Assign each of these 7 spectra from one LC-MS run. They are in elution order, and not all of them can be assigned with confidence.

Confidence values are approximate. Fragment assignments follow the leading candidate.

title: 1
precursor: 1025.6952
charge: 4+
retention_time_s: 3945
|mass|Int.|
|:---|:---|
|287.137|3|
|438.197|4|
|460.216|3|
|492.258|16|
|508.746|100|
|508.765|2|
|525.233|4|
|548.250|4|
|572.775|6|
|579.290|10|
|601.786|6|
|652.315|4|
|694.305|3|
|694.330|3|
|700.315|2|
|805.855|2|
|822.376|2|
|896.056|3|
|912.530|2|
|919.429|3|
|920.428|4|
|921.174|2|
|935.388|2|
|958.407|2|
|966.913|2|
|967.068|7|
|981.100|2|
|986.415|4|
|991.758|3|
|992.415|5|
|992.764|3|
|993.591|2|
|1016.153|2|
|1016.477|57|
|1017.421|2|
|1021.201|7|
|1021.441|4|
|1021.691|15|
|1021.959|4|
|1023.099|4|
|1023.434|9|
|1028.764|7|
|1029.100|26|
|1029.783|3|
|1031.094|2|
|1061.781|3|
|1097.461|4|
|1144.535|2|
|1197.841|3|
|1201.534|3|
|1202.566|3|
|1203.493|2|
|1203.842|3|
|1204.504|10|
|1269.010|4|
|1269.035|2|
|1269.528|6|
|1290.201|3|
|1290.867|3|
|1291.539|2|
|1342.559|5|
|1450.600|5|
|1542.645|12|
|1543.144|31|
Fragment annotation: 492.258 y4; 579.290 y5; 694.305 y6; 822.376 y7; 919.429 y8; 460.216 y8++; 1016.477 y9; 508.746 y9++; 1144.535 y10; 572.775 y10++; 1204.504 b23++; 1269.035 b24++; 1342.559 b25++; 967.068 b27+++; 1542.645 b29++; 1028.764 b29+++; 1203.493 b34+++; 1290.201 b36+++; 700.315 y13-NH3++; 1021.201 precursor-H2O++++; 1021.441 precursor-NH3++++; 287.137 internal TGQ; 438.197 internal PPQD; 525.233 internal PPQDS; 920.428 y8 M+1; 1021.691 precursor-NH3++++ M+1; 1269.528 b24++ M+1; 1543.144 b29++ M+1
Potential peptides:
1. DNSGSHGSPTSGM[+15.9949]LHGVFFSC[+71.0371]NTEFNTGQPPQDSPYGR [highly likely, 90%]
Error: +0.5 ppm
Neutral mass: 4098.752 Da

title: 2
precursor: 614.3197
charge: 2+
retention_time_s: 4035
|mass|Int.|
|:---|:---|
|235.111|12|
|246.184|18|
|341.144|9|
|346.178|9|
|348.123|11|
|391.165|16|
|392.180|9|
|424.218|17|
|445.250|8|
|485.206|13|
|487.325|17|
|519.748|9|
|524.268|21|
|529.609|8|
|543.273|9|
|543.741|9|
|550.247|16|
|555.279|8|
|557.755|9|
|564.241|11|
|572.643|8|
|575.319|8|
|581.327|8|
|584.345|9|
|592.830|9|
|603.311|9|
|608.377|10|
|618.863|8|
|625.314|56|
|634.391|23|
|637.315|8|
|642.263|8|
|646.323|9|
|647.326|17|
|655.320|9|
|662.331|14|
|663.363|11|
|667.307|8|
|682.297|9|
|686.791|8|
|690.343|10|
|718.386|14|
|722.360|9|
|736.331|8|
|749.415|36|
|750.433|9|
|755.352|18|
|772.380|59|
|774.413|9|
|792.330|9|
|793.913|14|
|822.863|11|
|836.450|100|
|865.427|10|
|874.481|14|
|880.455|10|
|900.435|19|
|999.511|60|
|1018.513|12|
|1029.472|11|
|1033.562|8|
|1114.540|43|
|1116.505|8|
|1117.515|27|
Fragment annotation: 246.184 y2; 487.325 y4; 634.391 y5; 749.415 y6; 836.450 y7; 999.511 y8; 1114.540 y9; 392.180 b3
Potential peptides:
1. LDYSDFQIVK [almost certain, 99%]
Error: +5.3 ppm
Neutral mass: 1226.625 Da

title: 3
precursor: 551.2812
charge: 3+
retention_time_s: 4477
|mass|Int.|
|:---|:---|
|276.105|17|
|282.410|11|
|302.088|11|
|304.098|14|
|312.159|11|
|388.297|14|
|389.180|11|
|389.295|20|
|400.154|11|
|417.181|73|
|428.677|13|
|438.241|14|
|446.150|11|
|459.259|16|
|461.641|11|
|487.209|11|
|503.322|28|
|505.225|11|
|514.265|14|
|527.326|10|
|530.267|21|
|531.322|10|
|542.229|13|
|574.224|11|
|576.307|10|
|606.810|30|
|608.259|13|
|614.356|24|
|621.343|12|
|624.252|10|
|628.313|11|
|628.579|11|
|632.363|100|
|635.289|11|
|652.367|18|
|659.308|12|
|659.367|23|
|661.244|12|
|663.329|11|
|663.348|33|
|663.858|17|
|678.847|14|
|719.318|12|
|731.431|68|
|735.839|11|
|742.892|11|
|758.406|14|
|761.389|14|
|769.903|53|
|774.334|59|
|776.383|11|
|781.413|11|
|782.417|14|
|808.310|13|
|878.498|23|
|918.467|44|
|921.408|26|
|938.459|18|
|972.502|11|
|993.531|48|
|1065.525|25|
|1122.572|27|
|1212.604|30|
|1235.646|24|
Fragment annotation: 388.297 y3; 503.322 y4; 632.363 y5; 731.431 y6; 878.498 y7; 993.531 y8; 1122.572 y9; 1235.646 y10; 417.181 b3; 530.267 b4; 659.308 b5; 774.334 b6; 921.408 b7; 614.356 y5-H2O; 389.180 a3; 304.098 internal C[+71.0371]E; 487.209 internal ELED
Potential peptides:
1. LC[+71.0371]ELEDFVEDLKK [almost certain, 99%]
Error: +2.6 ppm
Neutral mass: 1650.822 Da

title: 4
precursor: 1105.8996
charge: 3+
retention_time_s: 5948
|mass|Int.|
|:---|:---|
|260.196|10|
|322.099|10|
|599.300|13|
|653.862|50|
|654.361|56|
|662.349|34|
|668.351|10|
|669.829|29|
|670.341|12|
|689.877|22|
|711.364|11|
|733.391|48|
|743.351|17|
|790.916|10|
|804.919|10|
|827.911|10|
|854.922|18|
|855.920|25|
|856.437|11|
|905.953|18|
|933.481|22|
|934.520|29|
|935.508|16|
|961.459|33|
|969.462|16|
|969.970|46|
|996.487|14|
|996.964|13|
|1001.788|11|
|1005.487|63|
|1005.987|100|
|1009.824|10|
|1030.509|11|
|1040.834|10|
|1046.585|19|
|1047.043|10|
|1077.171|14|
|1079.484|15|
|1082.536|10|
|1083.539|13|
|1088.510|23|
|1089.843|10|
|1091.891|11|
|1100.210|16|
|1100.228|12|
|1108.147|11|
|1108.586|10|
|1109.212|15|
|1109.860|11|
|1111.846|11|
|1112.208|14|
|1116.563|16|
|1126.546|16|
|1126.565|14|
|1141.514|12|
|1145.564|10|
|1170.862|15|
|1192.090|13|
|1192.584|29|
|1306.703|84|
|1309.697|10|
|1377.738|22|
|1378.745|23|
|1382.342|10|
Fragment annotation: 260.196 y2; 662.349 y5; 733.391 y6; 1046.585 y9; 1306.703 y11; 653.862 y11++; 1377.738 y12; 969.462 b8; 1082.536 b9; 669.829 b12++; 854.922 b15++; 969.970 b17++; 1005.487 b18++; 1192.090 b21++; 961.459 b17-NH3++; 996.487 b18-H2O++; 996.964 b18-NH3++; 1126.546 b20-H2O++; 1100.210 precursor-NH3+++; 654.361 y11++ M+1; 1005.987 b18++ M+1; 1083.539 b9 M+1; 1192.584 b21++ M+1; 1378.745 y12 M+1
Potential peptides:
1. EEIKEPENINAALQETEAPYISIAC[+71.0371]DLIK [highly likely, 90%]
Error: +5.4 ppm
Neutral mass: 3314.677 Da

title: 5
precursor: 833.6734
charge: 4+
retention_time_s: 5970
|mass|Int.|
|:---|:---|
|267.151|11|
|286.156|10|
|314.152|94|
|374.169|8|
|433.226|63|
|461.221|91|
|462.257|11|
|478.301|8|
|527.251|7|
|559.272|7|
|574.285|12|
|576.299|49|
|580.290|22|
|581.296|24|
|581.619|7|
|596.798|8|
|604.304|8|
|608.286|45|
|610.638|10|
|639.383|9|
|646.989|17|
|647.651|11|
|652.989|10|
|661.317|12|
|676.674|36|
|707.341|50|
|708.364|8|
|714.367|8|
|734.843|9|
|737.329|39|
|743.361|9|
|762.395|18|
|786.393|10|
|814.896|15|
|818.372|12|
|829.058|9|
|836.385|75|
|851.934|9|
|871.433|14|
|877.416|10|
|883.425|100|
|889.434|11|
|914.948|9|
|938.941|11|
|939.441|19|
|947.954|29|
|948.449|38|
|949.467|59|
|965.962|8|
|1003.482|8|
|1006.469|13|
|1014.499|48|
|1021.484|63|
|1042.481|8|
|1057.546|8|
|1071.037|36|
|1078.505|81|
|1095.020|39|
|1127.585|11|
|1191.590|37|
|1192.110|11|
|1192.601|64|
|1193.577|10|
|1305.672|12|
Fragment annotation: 604.304 y11++; 661.317 y12++; 948.449 y18++; 1192.601 y22++; 707.341 b8; 939.441 y18-H2O++; 1305.672 b13-H2O
Potential peptides:
1. GIFTGSSGLQIVYLSGTESLNEPVPGYSFSPK [about even, 60%]
2. IVKPNGEKPDEFESGISQALLELEMNSDLK as its M+1 isotope [less likely, 15%]
Neutral mass: 3330.664 Da

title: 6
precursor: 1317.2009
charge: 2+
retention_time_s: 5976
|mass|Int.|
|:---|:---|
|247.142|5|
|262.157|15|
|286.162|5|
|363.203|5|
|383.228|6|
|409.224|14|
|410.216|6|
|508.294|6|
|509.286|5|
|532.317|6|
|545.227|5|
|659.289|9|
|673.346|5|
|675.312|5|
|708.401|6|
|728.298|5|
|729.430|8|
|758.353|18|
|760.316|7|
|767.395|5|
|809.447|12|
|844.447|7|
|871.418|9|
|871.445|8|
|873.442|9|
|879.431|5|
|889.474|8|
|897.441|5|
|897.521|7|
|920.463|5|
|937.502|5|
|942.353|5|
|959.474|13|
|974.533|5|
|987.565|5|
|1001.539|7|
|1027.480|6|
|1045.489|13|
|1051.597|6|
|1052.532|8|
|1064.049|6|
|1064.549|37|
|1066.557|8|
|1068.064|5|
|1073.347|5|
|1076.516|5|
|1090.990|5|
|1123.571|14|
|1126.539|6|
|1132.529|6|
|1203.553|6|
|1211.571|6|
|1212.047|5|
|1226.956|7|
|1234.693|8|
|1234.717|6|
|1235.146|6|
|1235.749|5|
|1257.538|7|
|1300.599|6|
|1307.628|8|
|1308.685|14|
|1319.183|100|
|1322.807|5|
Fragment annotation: 409.224 y3; 508.294 y4; 708.401 y6; 809.447 y7; 937.502 y8; 1234.717 y11; 659.289 b6; 758.353 b7; 871.445 b8; 1045.489 b10; 1132.529 b11; 1300.599 b13; 1066.557 y20-NH3++; 1027.480 b10-H2O; 1211.571 b12-H2O; 1308.685 precursor-NH3++
Potential peptides:
1. GLGQEC[+71.0371]VLSSSPAVLALQTSLVFSR [almost certain, 99%]
Error: -0.8 ppm
Neutral mass: 2632.387 Da

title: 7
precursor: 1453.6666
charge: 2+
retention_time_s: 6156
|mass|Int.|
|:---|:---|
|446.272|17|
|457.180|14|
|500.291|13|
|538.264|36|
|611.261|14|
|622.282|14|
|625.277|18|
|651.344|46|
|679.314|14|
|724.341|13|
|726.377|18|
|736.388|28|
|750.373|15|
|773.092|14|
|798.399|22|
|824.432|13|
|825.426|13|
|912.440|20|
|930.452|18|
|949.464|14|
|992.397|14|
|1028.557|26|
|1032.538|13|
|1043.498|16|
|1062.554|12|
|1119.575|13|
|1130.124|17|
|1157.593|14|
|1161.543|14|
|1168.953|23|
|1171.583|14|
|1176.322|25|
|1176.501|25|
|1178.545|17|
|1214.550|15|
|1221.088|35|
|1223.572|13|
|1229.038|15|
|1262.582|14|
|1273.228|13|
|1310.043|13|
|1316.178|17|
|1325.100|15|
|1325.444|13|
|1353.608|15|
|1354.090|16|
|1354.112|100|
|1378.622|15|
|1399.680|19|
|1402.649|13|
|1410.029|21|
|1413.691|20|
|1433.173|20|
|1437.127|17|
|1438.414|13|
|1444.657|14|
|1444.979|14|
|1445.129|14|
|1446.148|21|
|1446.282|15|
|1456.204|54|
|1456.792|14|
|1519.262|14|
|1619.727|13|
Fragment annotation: 538.264 y4; 651.344 y5; 798.399 y6; 912.440 y7; 1043.498 y8; 1399.680 y11; 1353.608 y23++; 992.397 b9; 1176.501 b11; 949.464 y16-NH3++; 1444.657 precursor-H2O++; 1445.129 precursor-NH3++
Potential peptides:
1. SLPEDDTSM[+15.9949]AILSMLQDMNFINNYK [highly likely, 85%]
Error: +0.1 ppm
Neutral mass: 2905.319 Da

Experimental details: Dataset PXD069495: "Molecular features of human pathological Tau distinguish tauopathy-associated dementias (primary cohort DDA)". Organism(s): Homo sapiens. Experimental condition: material: cerebral cortex; clinical group: chronic traumatic encephalopathy; extract: sarkosyl-insoluble fraction. enzyme=trypsin. Acquisition was done on timsTOF Pro.